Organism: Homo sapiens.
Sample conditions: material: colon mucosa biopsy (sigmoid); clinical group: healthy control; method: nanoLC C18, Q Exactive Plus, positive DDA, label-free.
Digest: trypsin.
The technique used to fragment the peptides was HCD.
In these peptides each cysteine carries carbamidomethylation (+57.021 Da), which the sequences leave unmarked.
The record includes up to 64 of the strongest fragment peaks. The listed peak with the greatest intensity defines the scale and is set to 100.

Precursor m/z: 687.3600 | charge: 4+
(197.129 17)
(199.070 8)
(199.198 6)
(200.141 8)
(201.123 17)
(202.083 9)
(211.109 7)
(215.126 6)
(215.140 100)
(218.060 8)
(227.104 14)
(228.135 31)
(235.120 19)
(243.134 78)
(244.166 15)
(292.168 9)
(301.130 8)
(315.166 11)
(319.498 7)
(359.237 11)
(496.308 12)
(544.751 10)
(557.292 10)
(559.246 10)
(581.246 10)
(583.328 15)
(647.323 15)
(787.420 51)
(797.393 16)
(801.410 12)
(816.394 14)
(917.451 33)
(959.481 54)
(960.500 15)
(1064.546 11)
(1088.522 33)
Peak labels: 359.237 -> y3 | 496.308 -> y4 | 583.328 -> y5 | 292.168 -> y5 2+ | 787.420 -> y7 | 959.481 -> y9 | 1088.522 -> y10 | 544.751 -> y10 2+ | 917.451 -> y17 2+ | 797.393 -> y22 3+ | 243.134 -> b2 | 557.292 -> b5 | 215.140 -> a2 | 200.141 -> int. NL-CO | 201.123 -> int. LS | 202.083 -> int. SN | 228.135 -> int. NL | 235.120 -> int. PH | 315.166 -> int. LSN | 647.323 -> int. PHQGVQ
Possible identities:
1) LELSNLEIPHQGVQVEGDGFSHAIR at M+1 0.90
Modifications: none
Elemental formula: C120H189N35O39
Monoisotopic mass: 2744.3882 Da
Explained intensity: 76%
Backbone bonds with an ion: 10 of 24
Species: Homo sapiens
Precursor neutral mass: 2745.411 Da (M+1 peak)
Residues whose order the peaks leave open: L1-E2, S4-N5, L6-I8, P9-V15, G17-D18, G19-F20, A23-R25